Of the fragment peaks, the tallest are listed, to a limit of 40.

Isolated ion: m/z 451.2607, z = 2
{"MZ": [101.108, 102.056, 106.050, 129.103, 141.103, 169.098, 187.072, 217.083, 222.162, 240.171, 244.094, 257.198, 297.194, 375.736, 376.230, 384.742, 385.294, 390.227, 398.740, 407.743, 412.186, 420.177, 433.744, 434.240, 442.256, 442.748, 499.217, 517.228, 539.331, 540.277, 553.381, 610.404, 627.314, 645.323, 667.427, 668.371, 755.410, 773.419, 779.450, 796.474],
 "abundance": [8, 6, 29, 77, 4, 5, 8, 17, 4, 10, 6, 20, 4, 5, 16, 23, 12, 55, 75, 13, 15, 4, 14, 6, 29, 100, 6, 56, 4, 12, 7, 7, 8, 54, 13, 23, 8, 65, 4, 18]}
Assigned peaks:
- p-NH3(2+), 442.75
- b8(2+), 398.74
- y8, 773.42
- y6, 517.23
- b8-NH3(2+), 390.23
- y7, 645.32
- y1, 106.05
- p-H2O(2+), 442.26
- b2, 257.20
- b8, 796.47
- y2-H2O, 217.08
- int. PAGGE, 412.19
- b7, 667.43
- b3, 385.29
- b2-NH3, 240.17
- int. GE, 187.07
- y8-H2O, 755.41
- a1, 101.11
- y7-H2O, 627.31
- b5, 553.38
- b6, 610.40
- int. GGE, 244.09
- Imm-E, 102.06
- y6-H2O, 499.22
- int. PA, 169.10
- int. PA-CO, 141.10
- b6-NH3(2+), 297.19
- y5, 420.18
- b8-NH3, 779.45
Leading candidate: KKKPAGGES (confidence 99%)
Explained intensity: 77% | Bonds covered: 8 of 8 | From protein: Clp protease ClpC (C3Y92_06035, A0A4P6HI48) | Residues: 941-949 | Stretches of unproven order: none

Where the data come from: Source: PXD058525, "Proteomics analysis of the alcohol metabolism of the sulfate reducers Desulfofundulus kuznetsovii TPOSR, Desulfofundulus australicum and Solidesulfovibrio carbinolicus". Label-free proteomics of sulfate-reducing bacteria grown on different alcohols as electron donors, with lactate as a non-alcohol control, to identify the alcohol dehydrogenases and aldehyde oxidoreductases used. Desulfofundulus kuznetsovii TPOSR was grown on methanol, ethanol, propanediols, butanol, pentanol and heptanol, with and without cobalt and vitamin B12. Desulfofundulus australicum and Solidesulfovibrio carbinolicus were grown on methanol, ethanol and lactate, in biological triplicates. Sample details: material: cells; genotype: wild type; treatment: electron donor: methanol; dose: 20 mM; medium: sulfate basal medium with cobalt and vitamin B12; time: mid-exponential phase. Proteins were proteolysed with trypsin. Spectra were recorded on Orbitrap Exploris 480 using HCD fragmentation.